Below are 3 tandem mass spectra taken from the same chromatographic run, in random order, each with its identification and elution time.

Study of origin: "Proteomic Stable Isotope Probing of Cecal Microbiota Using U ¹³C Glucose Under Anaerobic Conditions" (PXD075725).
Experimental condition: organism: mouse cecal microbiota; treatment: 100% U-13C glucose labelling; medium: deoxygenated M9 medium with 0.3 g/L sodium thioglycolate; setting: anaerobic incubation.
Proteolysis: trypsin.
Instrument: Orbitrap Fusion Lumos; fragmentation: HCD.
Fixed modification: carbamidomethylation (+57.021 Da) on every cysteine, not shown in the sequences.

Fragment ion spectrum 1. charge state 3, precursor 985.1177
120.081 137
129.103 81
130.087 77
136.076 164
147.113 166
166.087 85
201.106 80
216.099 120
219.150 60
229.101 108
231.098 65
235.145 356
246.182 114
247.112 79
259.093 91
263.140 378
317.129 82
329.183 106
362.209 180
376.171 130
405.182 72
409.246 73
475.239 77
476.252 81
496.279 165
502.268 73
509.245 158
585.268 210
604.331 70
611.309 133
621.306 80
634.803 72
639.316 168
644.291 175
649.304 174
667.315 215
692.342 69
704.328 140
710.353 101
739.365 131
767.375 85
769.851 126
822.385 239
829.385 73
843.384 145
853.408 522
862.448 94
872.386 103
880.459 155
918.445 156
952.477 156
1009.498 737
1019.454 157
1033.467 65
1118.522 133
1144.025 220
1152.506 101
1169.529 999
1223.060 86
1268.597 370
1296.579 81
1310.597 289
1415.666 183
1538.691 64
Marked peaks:
* 147.113 = y1
* 246.182 = y2
* 409.246 = y3
* 496.279 = y4
* 611.309 = y5
* 739.365 = y6
* 853.408 = y7
* 952.477 = y8
* 1009.498 = y9
* 1169.529 = y10
* 585.268 = y10 2+
* 1268.597 = y11
* 634.803 = y11 2+
* 1415.666 = y12
* 822.385 = y14 2+
* 1144.025 = y20 2+
* 1223.060 = y22 2+
* 1296.579 = y23 2+
* 263.140 = b2
* 362.209 = b3
* 509.245 = b4
* 667.315 = b6
* 1310.597 = b12
* 704.328 = b13 2+
* 1538.691 = b14
* 769.851 = b14 2+
* 843.384 = b15 2+
* 129.103 = y1-H2O
* 130.087 = y1-NH3
* 1152.506 = y10-NH3
* 649.304 = b6-H2O
* 235.145 = a2
* 639.316 = a6
* 201.106 = internal PM-CO
* 229.101 = internal PM
* 247.112 = internal VM(ox)
* 317.129 = internal VCG
* 376.171 = internal PMF
* 405.182 = internal VM(ox)SA
* 475.239 = internal PMFV
* 644.291 = internal PSKDDT
* 120.081 = immonium F
* 136.076 = immonium Y
Top candidate: YVVM(ox)SAPSKDDTPMFVCGVNQDSYVK
Match probability: 99%
RT: 49.0 min

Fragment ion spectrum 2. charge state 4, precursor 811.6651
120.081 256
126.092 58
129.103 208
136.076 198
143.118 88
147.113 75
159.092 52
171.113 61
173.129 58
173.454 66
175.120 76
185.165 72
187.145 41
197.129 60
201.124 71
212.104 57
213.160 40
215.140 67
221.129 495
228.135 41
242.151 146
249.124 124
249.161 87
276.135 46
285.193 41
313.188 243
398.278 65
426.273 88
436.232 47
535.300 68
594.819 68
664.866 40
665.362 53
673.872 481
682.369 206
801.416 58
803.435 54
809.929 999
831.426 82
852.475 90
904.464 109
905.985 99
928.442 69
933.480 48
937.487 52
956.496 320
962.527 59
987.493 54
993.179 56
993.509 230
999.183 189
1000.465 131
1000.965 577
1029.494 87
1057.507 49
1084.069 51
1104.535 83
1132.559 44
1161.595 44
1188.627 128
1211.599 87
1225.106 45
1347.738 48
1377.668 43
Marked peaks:
* 175.120 = y1
* 436.232 = y3
* 535.300 = y4
* 682.369 = y5
* 852.475 = y7
* 905.985 = y15 2+
* 962.527 = y16 2+
* 1084.069 = y18 2+
* 904.464 = y23 3+
* 937.487 = y24 3+
* 956.496 = y25 3+
* 999.183 = y26 3+
* 249.124 = b2
* 933.480 = b16 2+
* 1132.559 = b20 2+
* 1225.106 = b22 2+
* 221.129 = a2
* 120.081 = immonium F
* 136.076 = immonium Y
Top candidate: TFQGVTEDAKNEIYLRPETAQGIFVNFR
Match probability: 99%
RT: 70.9 min

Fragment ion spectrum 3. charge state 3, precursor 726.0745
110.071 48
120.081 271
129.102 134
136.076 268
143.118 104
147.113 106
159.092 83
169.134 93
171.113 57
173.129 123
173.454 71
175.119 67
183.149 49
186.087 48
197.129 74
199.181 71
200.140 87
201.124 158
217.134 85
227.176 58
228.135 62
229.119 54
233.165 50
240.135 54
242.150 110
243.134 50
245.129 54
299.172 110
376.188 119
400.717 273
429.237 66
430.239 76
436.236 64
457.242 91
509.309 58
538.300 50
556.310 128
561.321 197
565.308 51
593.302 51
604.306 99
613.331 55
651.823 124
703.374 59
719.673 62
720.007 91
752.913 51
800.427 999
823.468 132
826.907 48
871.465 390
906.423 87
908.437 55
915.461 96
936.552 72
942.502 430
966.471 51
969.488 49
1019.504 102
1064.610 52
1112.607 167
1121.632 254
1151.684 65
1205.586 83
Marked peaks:
* 175.119 = y1
* 604.306 = y5
* 703.374 = y6
* 800.427 = y7
* 400.717 = y7 2+
* 871.465 = y8
* 436.236 = y8 2+
* 942.502 = y9
* 1112.607 = y11
* 201.124 = b2
* 457.242 = b6
* 556.310 = b7
* 613.331 = b8
* 823.468 = b10
* 936.552 = b11
* 1064.610 = b12
* 1121.632 = b13
* 240.135 = b3-H2O
* 538.300 = b7-H2O
* 173.129 = a2
* 143.118 = internal AV-CO
* 169.134 = internal PV-CO
* 171.113 = internal AV
* 186.087 = internal QG
* 197.129 = internal PV
* 199.181 = internal IL-CO
* 227.176 = internal IL
* 228.135 = internal GAV
* 229.119 = internal DL
* 242.150 = internal LQ
* 299.172 = internal LQG
* 509.309 = internal PILQG
Top candidate: LSGAGAVGPILQGLAAPVNDLSR
Match probability: 99%
RT: 76.0 min